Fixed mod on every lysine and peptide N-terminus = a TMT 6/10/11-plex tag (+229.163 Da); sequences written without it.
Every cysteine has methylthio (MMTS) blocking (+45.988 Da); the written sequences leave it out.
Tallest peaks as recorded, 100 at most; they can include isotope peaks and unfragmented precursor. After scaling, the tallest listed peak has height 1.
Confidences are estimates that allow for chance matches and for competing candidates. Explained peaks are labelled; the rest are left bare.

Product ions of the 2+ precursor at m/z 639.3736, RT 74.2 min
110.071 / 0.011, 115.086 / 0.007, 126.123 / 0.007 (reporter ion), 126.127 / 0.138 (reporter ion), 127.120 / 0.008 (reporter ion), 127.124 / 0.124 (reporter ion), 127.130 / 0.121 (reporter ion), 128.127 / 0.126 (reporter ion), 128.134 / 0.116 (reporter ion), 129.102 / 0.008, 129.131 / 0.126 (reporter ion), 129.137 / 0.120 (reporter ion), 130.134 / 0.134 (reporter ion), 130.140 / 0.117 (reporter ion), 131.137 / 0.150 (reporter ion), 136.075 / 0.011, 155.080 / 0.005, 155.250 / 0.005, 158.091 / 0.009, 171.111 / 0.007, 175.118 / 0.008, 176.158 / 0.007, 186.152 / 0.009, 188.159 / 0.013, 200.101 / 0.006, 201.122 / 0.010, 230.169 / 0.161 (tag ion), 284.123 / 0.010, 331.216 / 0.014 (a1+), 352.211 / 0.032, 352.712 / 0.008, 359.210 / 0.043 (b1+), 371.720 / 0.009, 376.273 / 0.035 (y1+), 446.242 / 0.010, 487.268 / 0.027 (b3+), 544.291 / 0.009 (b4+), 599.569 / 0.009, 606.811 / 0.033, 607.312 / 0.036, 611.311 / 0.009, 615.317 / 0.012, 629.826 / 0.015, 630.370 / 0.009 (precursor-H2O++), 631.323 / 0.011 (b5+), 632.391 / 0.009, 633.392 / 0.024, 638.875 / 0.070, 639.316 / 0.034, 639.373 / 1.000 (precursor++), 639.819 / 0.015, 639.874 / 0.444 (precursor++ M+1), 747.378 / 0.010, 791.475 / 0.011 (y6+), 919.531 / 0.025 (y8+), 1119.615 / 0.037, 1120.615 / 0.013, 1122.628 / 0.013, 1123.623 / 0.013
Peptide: EGAGSSALK
Probability: 98%
Modified residues: only the fixed ones; Formula: C49[13C]8H98N12[15N]2O18; Theoretical neutral mass: 1276.7393 Da; Backbone bonds with an ion: 5 of 8; Stretches of unproven order: G2-A3, S6-L8

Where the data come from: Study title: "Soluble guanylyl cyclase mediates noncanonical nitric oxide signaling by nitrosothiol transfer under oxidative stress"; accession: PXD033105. Organisms in this study: Mus musculus and Rattus norvegicus. The digest was prepared with trypsin. Spectra were acquired on Q Exactive HF.